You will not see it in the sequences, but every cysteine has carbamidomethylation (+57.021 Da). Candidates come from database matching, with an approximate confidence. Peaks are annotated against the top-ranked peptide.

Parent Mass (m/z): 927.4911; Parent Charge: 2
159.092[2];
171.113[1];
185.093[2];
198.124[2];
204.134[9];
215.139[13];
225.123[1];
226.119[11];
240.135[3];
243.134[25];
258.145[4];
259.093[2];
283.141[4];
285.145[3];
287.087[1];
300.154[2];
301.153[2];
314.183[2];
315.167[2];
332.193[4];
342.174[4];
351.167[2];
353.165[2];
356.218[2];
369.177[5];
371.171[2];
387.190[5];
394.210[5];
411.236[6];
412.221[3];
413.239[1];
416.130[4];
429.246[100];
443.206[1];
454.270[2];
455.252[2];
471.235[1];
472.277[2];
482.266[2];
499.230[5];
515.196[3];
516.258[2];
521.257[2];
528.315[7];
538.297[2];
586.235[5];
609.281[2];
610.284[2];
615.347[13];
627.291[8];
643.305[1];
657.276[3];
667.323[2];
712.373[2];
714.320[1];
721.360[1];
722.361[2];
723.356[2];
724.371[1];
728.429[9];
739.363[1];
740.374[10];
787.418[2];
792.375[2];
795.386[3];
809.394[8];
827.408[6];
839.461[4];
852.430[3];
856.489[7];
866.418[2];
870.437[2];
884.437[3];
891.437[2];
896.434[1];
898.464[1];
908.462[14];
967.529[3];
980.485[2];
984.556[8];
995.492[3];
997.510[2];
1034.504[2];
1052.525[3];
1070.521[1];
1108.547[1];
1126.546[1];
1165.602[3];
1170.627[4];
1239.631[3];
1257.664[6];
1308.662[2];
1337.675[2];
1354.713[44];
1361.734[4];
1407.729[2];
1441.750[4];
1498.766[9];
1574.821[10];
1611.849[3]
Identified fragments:
m/z 159.092: immonium W
m/z 171.113: int. LG
m/z 185.093: int. SP
m/z 198.124: int. PQ-CO
m/z 204.134: y2+
m/z 215.139: a2+
m/z 225.123: b2-H2O+
m/z 226.119: int. PQ
m/z 240.135: int. LGS-H2O
m/z 243.134: b2+
m/z 258.145: int. LGS
m/z 283.141: int. PQG
m/z 300.154: int. ELG
m/z 314.183: y3-H2O+
m/z 315.167: y3-NH3+
m/z 332.193: y3+
m/z 356.218: b3+
m/z 371.171: int. PSW
m/z 387.190: int. ELGS
m/z 411.236: y4-H2O+
m/z 412.221: y4-NH3+
m/z 413.239: b4+
m/z 429.246: y4+
m/z 443.206: int. WQQ
m/z 482.266: b5-H2O+
m/z 499.230: int. PSWQ
m/z 528.315: y5+
m/z 615.347: y6+
m/z 627.291: int. PSWQQ
m/z 712.373: y13-H2O++
m/z 728.429: y7+
m/z 740.374: int. PSWQQL
m/z 839.461: y8-NH3+
m/z 852.430: b8-H2O+
m/z 856.489: y8+
m/z 870.437: b8+
m/z 967.529: y9-NH3+
m/z 980.485: b9-H2O+
m/z 984.556: y9+
m/z 1108.547: b10-H2O+
m/z 1126.546: b10+
m/z 1170.627: y10+
m/z 1239.631: b11+
m/z 1257.664: y11+
m/z 1308.662: b12-H2O+
m/z 1337.675: y12-NH3+
m/z 1354.713: y12+
m/z 1407.729: b13-H2O+
m/z 1441.750: y13+
m/z 1498.766: y14+
m/z 1611.849: y15+
Best candidate: IELGSPSWQQLSVPQGK (very strong, 99%)
Molecular formula: C83H132N22O26 | Calculated monoisotopic mass: 1852.9683 Da | Error: -0.4 ppm | From protein: Cytoplasmic aconitate hydratase (LOC113491646, A0A7E5V8A9) | Location: 620-636 | Measured neutral mass: 1852.968 Da

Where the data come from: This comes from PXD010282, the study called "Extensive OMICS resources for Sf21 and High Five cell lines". The study's record names Spodoptera frugiperda and Trichoplusia ni. Sample details: strain: High Five; material: cells; extract: tryptic peptides, high pH reversed-phase prefractionated; method: MaxQuant Andromeda peak list, HCD FTMS. The enzyme used for digestion was trypsin. Peaks come from MaxQuant's processed lists, in which most multiply charged fragments are given as 1+.